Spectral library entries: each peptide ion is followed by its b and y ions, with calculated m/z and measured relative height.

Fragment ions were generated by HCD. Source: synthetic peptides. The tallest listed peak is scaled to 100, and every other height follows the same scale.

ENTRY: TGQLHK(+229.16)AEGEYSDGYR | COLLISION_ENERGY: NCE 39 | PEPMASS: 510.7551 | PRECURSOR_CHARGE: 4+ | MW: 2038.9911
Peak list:
395.204 100 (y(3))
597.263 58 (y(5))
640.843 57 (b(10)^2)
510.231 49 (y(4))
175.119 27 (y(1))
447.772 27 (b(6)^2)
576.322 22 (b(9)^2)
483.290 21 (b(7)^2)
287.135 18 (b(3))
547.811 16 (b(8)^2)
760.326 9 (y(6))
159.076 8 (b(2))
537.278 8 (b(5))
338.182 7 (y(2))
722.375 6 (b(11)^2)
400.219 4 (b(4))

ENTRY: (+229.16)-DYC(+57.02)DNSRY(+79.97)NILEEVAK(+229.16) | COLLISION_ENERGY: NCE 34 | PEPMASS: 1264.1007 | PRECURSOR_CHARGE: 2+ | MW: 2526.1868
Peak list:
376.276 100 (y(1))
447.313 78 (y(2))
783.318 73 (b(4))
1092.006 71 (y(15)^2)
872.945 58 (y(12)^2)
546.381 50 (y(3))
675.424 47 (y(4))
345.197 43 (b(1))
804.466 28 (y(5))
917.551 23 (y(6))
991.414 22 (b(13)^2)
508.260 11 (b(2))
897.361 10 (b(5))
1040.948 10 (b(14)^2)
668.291 9 (b(3))
926.892 8 (b(12)^2)
1076.466 8 (b(15)^2)
805.829 6 (b(10)^2)
930.459 6 (y(13)^2)
1030.635 6 (y(7))
1140.494 6 (b(7))
862.371 5 (b(11)^2)
1144.677 5 (y(8))
815.924 4 (y(11)^2)
749.287 3 (b(9)^2)
1010.474 3 (y(14)^2)
1744.883 3 (y(12))

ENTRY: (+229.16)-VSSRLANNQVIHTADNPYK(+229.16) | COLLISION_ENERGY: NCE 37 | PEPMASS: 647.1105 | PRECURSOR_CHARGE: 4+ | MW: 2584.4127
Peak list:
649.873 100 (b(10)^2)
636.392 96 (y(3))
706.415 88 (b(11)^2)
600.338 57 (b(9)^2)
376.276 56 (y(1))
539.339 41 (y(2))
318.700 22 (y(3)^2)
750.435 22 (y(4))
536.309 21 (b(8)^2)
550.648 18 (b(13)^3)
612.669 18 (b(15)^3)
865.462 16 (y(5))
516.965 13 (b(12)^3)
479.288 10 (b(7)^2)
774.944 10 (b(12)^2)
936.499 9 (y(6))
650.683 7 (b(16)^3)
574.327 6 (b(14)^3)
918.500 6 (b(15)^2)

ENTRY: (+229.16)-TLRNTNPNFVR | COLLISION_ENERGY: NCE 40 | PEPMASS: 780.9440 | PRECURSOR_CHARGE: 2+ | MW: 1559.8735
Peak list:
175.119 100 (y(1))
570.820 67 (b(8)^2)
632.352 27 (y(5))
465.272 24 (b(6)^2)
331.218 23 (b(1))
644.354 18 (b(9)^2)
847.442 15 (y(7))
929.537 15 (b(6))
961.485 14 (y(8))
513.798 13 (b(7)^2)
1140.632 13 (b(8))
746.394 11 (y(6))
274.187 10 (y(2))
444.302 9 (b(2))
600.403 9 (b(3))
693.888 6 (b(10)^2)

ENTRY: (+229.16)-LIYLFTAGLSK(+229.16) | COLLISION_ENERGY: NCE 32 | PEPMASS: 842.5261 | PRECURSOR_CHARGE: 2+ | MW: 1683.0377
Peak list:
456.338 100 (b(2))
343.254 95 (b(1))
732.486 73 (b(4))
619.402 72 (b(3))
952.567 65 (y(7))
805.498 62 (y(6))
633.413 59 (y(4))
1228.714 48 (y(9))
463.308 44 (y(2))
704.450 41 (y(5))
879.554 40 (b(5))
1065.651 34 (y(8))
376.276 29 (y(1))
1341.798 29 (y(10))
980.602 22 (b(6))
1051.639 14 (b(7))
576.392 13 (y(3))
1108.660 13 (b(8))
1221.745 10 (b(9))
1308.776 6 (b(10))

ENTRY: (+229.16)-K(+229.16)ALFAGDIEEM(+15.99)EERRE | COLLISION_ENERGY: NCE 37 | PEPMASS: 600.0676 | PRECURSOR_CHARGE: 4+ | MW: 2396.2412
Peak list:
581.355 100 (b(7)^2)
230.635 24 (y(3)^2)
386.278 21 (b(3)^2)
459.812 16 (b(4)^2)
295.156 13 (y(4)^2)
329.736 13 (b(2)^2)
637.897 13 (b(8)^2)
702.419 12 (b(9)^2)
294.218 10 (b(1)^2)
495.331 7 (b(5)^2)
523.842 7 (b(6)^2)
766.940 5 (b(10)^2)
304.162 4 (y(2))
359.678 3 (y(5)^2)
433.195 3 (y(6)^2)
618.780 3 (y(9)^2)
148.060 2 (y(1))
460.263 2 (y(3))
497.717 2 (y(7)^2)
587.428 2 (b(1))
698.703 2 (b(14)^3)
589.305 1 (y(4))
658.465 1 (b(2))
771.549 1 (b(3))
1161.703 1 (b(7))

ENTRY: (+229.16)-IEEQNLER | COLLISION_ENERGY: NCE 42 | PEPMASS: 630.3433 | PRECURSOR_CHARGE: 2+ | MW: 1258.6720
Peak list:
175.119 100 (y(1))
843.441 64 (b(5))
729.398 56 (b(4))
601.339 47 (b(3))
472.297 43 (b(2))
343.254 34 (b(1))
659.347 27 (y(5))
788.390 26 (y(6))
917.432 23 (y(7))
1085.568 17 (b(7))
531.289 10 (y(4))
417.246 9 (y(3))
956.525 9 (b(6))
304.162 5 (y(2))

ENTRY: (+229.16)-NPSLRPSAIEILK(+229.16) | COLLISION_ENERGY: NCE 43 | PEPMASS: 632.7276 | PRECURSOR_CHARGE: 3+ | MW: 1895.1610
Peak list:
344.213 100 (b(1))
376.276 83 (y(1))
489.360 69 (y(2))
647.869 60 (b(10)^2)
602.444 43 (y(3))
528.298 37 (b(3))
731.486 33 (y(4))
776.985 28 (y(12)^2)
399.245 24 (b(5)^2)
641.382 23 (b(4))
1099.692 19 (y(8))
1294.732 14 (b(10))
704.411 12 (b(11)^2)
844.570 11 (y(5))
526.806 10 (b(8)^2)
583.348 10 (b(9)^2)
441.266 5 (b(2))
491.288 4 (b(7)^2)
760.954 4 (b(12)^2)
797.483 4 (b(5))
915.608 4 (y(6))
1002.640 4 (y(7))
684.942 3 (y(10)^2)
728.458 3 (y(11)^2)
628.400 2 (y(9)^2)
1165.689 2 (b(9))
1407.816 2 (b(11))

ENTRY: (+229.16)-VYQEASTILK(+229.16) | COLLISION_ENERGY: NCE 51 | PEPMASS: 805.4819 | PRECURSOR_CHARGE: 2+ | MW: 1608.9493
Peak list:
329.239 100 (b(1))
492.302 46 (b(2))
376.276 33 (y(1))
620.361 31 (b(3))
749.403 28 (b(4))
489.360 15 (y(2))
820.440 11 (b(5))
907.472 5 (b(6))
602.444 3 (y(3))
703.492 1 (y(4))

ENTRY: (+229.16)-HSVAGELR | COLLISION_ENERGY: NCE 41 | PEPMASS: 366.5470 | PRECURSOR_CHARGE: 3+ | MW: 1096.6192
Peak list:
367.229 100 (b(1))
175.119 65 (y(1))
288.203 63 (y(2))
184.118 53 (b(1)^2)
545.304 39 (y(5))
454.261 38 (b(2))
474.267 24 (y(4))
227.634 13 (b(2)^2)
417.246 5 (y(3))
553.330 2 (b(3))
644.373 2 (y(6))

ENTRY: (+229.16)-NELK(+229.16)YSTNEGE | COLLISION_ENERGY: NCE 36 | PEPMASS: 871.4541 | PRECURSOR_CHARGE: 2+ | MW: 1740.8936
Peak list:
704.895 100 (b(8)^2)
473.256 94 (b(2))
769.417 71 (b(9)^2)
597.350 59 (b(6)^2)
586.340 57 (b(3))
344.213 53 (b(1))
553.834 46 (b(5)^2)
647.874 36 (b(7)^2)
797.927 31 (b(10)^2)
943.598 23 (b(4))
1156.568 16 (y(8))
1398.695 16 (y(10))
1269.652 11 (y(9))

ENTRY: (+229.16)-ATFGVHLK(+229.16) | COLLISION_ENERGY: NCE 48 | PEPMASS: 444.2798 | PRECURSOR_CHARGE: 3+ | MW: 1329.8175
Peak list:
606.345 100 (b(4))
402.255 94 (b(2))
376.276 92 (y(1))
489.360 72 (y(2))
301.207 59 (b(1))
549.323 49 (b(3))
705.413 9 (b(5))
313.713 7 (y(3)^2)
626.419 6 (y(3))

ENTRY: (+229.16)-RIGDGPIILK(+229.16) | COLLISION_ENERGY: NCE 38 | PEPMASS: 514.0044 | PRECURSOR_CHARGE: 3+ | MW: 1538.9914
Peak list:
336.206 100 (b(4)^2)
489.360 69 (y(2))
376.276 48 (y(1))
413.243 37 (b(6)^2)
602.444 36 (y(3))
469.785 31 (b(7)^2)
526.327 20 (b(8)^2)
364.716 19 (b(5)^2)
869.602 13 (y(6))
671.404 10 (b(4))
938.562 7 (b(7))
582.869 6 (b(9)^2)
715.528 6 (y(4))
728.425 5 (b(5))
193.639 3 (b(1)^2)
812.581 3 (y(5))
1051.646 3 (b(8))
386.271 2 (b(1))
245.184 1 (y(2)^2)
278.692 1 (b(3)^2)
499.355 1 (b(2))